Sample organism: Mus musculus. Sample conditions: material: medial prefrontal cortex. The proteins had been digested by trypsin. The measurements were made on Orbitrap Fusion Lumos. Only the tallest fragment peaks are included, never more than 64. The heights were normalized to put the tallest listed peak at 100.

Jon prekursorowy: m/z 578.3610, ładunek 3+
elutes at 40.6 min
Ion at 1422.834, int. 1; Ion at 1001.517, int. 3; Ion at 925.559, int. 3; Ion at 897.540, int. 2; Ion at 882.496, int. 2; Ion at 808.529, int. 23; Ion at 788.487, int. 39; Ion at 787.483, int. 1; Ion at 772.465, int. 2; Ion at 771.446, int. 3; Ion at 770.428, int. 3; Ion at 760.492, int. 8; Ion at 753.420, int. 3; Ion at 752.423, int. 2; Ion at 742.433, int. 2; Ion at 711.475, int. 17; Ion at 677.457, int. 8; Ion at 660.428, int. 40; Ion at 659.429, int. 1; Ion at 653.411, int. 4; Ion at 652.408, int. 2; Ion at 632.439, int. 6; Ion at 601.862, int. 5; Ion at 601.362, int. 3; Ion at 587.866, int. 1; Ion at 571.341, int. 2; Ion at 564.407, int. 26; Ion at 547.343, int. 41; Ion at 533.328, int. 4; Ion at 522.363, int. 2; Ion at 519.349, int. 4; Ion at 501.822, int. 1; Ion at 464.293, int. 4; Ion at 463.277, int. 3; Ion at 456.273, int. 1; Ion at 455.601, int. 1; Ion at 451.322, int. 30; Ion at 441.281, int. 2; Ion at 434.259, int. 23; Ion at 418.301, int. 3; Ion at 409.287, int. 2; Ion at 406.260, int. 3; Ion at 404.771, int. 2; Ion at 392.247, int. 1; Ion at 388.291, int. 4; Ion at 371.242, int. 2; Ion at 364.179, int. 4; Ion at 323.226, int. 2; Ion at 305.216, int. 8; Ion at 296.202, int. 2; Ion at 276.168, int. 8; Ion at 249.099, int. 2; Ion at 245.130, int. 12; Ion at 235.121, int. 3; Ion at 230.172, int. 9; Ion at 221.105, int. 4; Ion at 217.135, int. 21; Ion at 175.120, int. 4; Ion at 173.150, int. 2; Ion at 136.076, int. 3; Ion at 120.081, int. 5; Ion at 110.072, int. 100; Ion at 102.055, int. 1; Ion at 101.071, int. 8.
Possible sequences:
1. (tmtpro)-ELLQHPFLK(tmtpro) | very strong
PTMs: a TMTpro tag on the N-terminus and a TMTpro tag on K9
Monoisotopic mass: 1732.0533 Da
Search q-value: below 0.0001
Observed mass: 1732.061 Da
Order not shown by the fragments: none
Fragment matches:
101.07: Imm-Q
102.06: Imm-E
110.07: Imm-H
120.08: Imm-F
217.14: int(PF-28)
235.12: int(HP)
245.13: int(PF)
305.22: tag ion
404.77: y4^2+
406.26: a1
434.26: b1
451.32: y1
463.28: b5^2+
519.35: a2
547.34: b2
564.41: y2
632.44: a3
660.43: b3
711.48: y3
760.49: a4
788.49: b4
808.53: y4